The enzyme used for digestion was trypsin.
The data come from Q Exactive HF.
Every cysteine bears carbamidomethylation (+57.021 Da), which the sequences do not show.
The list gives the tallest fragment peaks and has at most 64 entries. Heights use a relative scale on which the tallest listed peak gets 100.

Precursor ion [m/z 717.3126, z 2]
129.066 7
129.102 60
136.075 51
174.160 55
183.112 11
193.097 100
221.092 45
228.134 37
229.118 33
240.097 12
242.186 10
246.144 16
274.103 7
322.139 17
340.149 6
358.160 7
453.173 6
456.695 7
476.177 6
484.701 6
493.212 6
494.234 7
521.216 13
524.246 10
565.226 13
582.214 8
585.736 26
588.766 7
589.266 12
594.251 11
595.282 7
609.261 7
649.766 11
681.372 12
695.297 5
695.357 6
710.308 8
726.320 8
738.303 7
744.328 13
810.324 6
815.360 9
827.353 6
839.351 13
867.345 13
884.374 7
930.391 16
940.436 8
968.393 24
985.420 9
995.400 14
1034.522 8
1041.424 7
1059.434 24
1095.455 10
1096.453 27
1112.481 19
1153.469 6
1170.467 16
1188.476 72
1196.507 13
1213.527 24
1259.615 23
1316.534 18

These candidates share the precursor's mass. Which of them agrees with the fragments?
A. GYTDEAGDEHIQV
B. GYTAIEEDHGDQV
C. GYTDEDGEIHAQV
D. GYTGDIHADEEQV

D

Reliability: high
Fragment matches: 246.14 y(2) +QV | 827.35 y(7) | 940.44 y(8) +I | 1112.48 y(10) +GD | 1213.53 y(11) +T | 221.09 b(2) +GY | 322.14 b(3) +T | 744.33 b(7) | 815.36 b(8) +A | 930.39 b(9) +D | 1059.43 b(10) +E | 1188.48 b(11) +E | 1316.53 b(12) +Q | 228.13 y(2)-18 | 229.12 y(2)-17 | 358.16 y(3)-17 | 810.32 y(7)-17 | 1095.46 y(10)-17 | 1196.51 y(11)-17 | 476.18 b(5)-18 | 726.32 b(7)-18 | 456.70 b(9)-18^2 | 1041.42 b(10)-18 | 521.22 b(10)-18^2 | 1170.47 b(11)-18 | 585.74 b(11)-18^2 | 649.77 b(12)-18^2 | 193.10 a(2) | 274.10 int(TGD) | 453.17 int(HADE) | 136.08 imm. Y